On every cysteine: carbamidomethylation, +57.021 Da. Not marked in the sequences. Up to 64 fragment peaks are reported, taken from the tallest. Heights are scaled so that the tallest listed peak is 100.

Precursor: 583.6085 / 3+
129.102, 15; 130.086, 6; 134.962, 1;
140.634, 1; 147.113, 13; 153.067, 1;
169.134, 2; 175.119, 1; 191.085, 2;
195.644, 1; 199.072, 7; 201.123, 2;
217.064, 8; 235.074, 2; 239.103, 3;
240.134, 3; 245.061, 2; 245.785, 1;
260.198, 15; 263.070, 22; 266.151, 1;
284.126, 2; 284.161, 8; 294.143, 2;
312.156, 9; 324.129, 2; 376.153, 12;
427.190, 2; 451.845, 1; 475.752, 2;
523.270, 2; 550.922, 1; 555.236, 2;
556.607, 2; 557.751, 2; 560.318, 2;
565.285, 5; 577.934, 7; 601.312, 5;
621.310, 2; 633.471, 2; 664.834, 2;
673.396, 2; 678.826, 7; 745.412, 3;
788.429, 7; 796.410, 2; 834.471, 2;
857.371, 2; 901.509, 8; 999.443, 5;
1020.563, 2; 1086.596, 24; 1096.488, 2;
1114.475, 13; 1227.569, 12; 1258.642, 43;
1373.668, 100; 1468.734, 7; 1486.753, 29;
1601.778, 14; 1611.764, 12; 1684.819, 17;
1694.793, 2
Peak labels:
129.102,y(1)-H2O
130.086,y(1)-NH3
147.113,y(1)
199.072,b(2)-CH4SO
235.074,a(2)
245.061,b(2)-H2O
260.198,y(2)
263.070,b(2)
312.156,b(3)-CH4SO
376.153,b(3)
577.934,prec-NH3+++
601.312,y(10)++
621.310,y(11)-NH3++
673.396,y(5)
678.826,y(12)-NH3++
788.429,y(6)
901.509,y(7)
1086.596,y(9)
1258.642,y(11)
1373.668,y(12)
1468.734,y(13)-H2O
1486.753,y(13)
1601.778,y(14)
Peptide call: M(ox)DLN(deam)GDGQIDRQELK
Confidence in the match: secure, 99%
Chemical formula: C70H117N21O29S | Calculated monoisotopic mass: 1747.8047 Da | Precursor error: -0.6 ppm | Intensity explained: 72% | From protein: Reticulocalbin-3 (LOC113501104, A0A7E5WB83) | Residues: 94-108 | Observed mass: 1747.804 Da

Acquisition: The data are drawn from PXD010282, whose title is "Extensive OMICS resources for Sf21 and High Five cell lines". Species listed for the study: Spodoptera frugiperda and Trichoplusia ni. Digestion of the proteins employed trypsin. Charge deconvolution was applied to those fragments whose charge was readable.